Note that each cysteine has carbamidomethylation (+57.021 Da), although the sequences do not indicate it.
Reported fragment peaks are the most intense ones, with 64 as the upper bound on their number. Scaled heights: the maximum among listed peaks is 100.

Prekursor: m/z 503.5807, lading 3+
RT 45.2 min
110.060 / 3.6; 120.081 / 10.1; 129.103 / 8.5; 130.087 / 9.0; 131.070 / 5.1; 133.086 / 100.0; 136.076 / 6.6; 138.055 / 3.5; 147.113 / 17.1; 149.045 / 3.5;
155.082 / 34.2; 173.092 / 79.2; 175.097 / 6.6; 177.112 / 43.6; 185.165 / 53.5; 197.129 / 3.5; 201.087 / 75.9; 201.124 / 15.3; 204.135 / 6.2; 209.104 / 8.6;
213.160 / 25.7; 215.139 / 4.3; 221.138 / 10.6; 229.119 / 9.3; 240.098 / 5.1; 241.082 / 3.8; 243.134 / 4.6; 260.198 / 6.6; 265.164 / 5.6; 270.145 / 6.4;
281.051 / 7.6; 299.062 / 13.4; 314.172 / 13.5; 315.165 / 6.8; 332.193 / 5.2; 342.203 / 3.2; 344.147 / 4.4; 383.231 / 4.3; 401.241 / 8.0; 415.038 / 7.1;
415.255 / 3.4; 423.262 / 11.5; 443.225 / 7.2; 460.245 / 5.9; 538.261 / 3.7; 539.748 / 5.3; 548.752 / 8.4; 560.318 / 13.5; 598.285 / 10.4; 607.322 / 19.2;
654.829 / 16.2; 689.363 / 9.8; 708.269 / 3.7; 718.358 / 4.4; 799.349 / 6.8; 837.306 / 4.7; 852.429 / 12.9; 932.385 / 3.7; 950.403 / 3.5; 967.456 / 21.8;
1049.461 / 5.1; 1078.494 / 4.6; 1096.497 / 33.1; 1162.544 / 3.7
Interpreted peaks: 129.103 y1-H2O | 130.087 y1-NH3 | 136.076 imm Y | 147.113 y1 | 173.092 a2 | 185.165 int. LV-CO | 201.087 b2 | 201.124 int. VE-CO | 213.160 int. LV | 215.139 int. EL-CO | 229.119 int. VE | 243.134 int. EL | 260.198 y2 | 314.172 b3 | 342.203 int. ELV | 344.147 int. VED | 423.262 y3 | 539.748 y8-H2O++ | 548.752 y8++ | 560.318 y4 | 598.285 y9++ | 654.829 y10++ | 689.363 y5 | 852.429 y6 | 967.456 y7 | 1078.494 y8-H2O | 1096.497 y8
Best match: AELVEDYEHYIK, 0.99
Formula: C69H101N15O23
Monoisotopic mass: 1507.7195 Da
Intensity explained: 56%
Bond coverage: 10 of 11
Organism: Homo sapiens

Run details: Sample source (organism): Homo sapiens. Fragmentation was carried out by HCD.